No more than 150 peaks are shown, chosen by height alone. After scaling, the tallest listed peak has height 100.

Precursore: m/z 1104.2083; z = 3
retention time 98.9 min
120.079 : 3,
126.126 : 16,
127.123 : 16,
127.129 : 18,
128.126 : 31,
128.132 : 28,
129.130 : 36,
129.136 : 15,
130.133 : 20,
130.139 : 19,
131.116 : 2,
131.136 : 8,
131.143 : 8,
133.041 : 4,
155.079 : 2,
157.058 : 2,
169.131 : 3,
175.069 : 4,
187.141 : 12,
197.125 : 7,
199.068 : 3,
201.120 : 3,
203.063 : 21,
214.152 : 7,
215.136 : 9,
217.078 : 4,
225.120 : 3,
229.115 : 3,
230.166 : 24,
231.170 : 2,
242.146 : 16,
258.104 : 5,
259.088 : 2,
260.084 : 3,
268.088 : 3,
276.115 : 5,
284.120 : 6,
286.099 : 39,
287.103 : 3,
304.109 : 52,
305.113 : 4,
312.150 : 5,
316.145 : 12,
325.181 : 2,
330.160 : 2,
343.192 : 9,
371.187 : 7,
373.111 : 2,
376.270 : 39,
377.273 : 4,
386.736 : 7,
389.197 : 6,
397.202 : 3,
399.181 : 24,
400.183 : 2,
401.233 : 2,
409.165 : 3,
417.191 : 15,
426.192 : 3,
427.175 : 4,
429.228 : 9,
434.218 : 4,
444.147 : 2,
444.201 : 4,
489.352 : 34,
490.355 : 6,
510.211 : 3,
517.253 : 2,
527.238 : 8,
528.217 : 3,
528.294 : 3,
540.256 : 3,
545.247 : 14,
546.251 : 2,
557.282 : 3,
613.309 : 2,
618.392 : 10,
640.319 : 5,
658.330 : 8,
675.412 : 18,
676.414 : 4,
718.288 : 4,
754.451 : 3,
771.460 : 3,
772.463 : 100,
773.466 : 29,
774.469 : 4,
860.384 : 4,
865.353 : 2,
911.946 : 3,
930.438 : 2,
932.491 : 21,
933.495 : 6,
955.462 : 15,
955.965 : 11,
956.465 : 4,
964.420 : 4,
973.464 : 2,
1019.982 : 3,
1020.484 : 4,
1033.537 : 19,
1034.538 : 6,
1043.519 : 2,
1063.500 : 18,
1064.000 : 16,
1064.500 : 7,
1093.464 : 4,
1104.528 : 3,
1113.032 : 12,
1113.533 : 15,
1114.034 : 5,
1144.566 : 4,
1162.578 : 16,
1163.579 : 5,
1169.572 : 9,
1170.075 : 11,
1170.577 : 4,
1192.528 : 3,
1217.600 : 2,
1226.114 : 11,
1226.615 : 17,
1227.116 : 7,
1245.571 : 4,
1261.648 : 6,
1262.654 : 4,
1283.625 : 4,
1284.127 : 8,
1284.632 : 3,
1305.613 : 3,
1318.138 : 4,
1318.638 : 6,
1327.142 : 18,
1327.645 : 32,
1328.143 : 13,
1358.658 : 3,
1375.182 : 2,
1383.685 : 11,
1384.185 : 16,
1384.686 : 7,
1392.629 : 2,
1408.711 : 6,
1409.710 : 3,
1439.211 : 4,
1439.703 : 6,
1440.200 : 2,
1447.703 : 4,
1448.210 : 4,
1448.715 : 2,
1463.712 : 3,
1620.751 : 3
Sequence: SDTLQISDLLVSESREEFVETC(cam)PGELK(tmt)
Match confidence: secure
Other contenders: none found
Chemical formula: C139[13C]4H233N34[15N]O52S | Calculated mass: 3309.6489 Da | Precursor mass error: -13.8 ppm | Protein match: Microtubule-associated protein 2 (Map2, P20357) | Protein positions: 1258-1284 | Order taken from the database: S1-D2, R15-E17
Fragment ions:
F immonium 120.079
tag reporter 126.126
tag reporter 127.123
tag reporter 127.129
tag reporter 128.126
tag reporter 128.132
tag reporter 129.130
tag reporter 129.136
tag reporter 130.133
tag reporter 130.139
tag reporter 131.136
tag reporter 131.143
C(cam) immonium 133.041
internal PG 155.079
a2 175.069
internal TL-CO 187.141
internal TL-H2O 197.125
internal DT-H2O 199.068
internal IS 201.120
b2 203.063
internal LQ-CO 214.152
internal TL 215.136
internal DT 217.078
internal DL 229.115
cleaved tag 230.166
cleaved tag+i 231.170
internal LQ 242.146
internal EE 259.088
a3 276.115
internal PGE 284.120
b3-H2O 286.099
b3-H2O+i 287.103
b3 304.109
b3+i 305.113
internal DTL-H2O 312.150
internal ISD 316.145
internal TLQ-H2O 325.181
internal DTL 330.160
internal TLQ 343.192
y1 376.270
y1+i 377.273
y5²⁺ 386.736
a4 389.197
internal PGEL 397.202
b4-H2O 399.181
b4-H2O+i 400.183
b4 417.191
internal ISDL 429.228
internal C(cam)PGE 444.147
internal QISD 444.201
y2 489.352
y2+i 490.355
a5 517.253
b5-H2O 527.238
b5-NH3 528.217
b5 545.247
b5+i 546.251
y3 618.392
b6-H2O 640.319
b6 658.330
y4 675.412
y4+i 676.414
y5-H2O 754.451
y5 772.463
y5+i 773.466
y5+2i 774.469
b8 860.384
y13²⁺ 911.946
y6 932.491
y6+i 933.495
y14²⁺ 955.462
y14²⁺+i 955.965
y14²⁺+2i 956.465
b9 973.464
y15²⁺ 1019.982
y15²⁺+i 1020.484
y7 1033.537
y7+i 1034.538
y16²⁺ 1063.500
y16²⁺+i 1064.000
y16²⁺+2i 1064.500
y17²⁺ 1113.032
y17²⁺+i 1113.533
y17²⁺+2i 1114.034
y8-H2O 1144.566
y8 1162.578
y8+i 1163.579
y18²⁺ 1169.572
y18²⁺+i 1170.075
y18²⁺+2i 1170.577
y19-NH3²⁺ 1217.600
y19²⁺ 1226.114
y19²⁺+i 1226.615
y19²⁺+2i 1227.116
y9 1261.648
y9+i 1262.654
y20²⁺ 1283.625
y20²⁺+i 1284.127
y20²⁺+2i 1284.632
y21-H2O²⁺ 1318.138
y21-H2O²⁺+i 1318.638
y21²⁺ 1327.142
y21²⁺+i 1327.645
y21²⁺+2i 1328.143
y22-NH3²⁺ 1375.182
y22²⁺ 1383.685
y22²⁺+i 1384.185
y22²⁺+2i 1384.686
y10 1408.711
y10+i 1409.710
y23-NH3²⁺ 1439.211
y23-NH3²⁺+i 1439.703
y23-NH3²⁺+2i 1440.200
y23²⁺ 1447.703
y23²⁺+i 1448.210
y23²⁺+2i 1448.715

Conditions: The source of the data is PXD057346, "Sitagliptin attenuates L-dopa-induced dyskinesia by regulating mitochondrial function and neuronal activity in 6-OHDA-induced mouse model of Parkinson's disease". The biological material was derived from Mus musculus. Sample details: run type: fraction series; material: striatum; mixed conditions: vehicle + L-dopa and sitagliptin + L-dopa; fraction: fraction 05. enzyme=trypsin. Fragmentation by HCD; spectra measured on Orbitrap Exploris 240.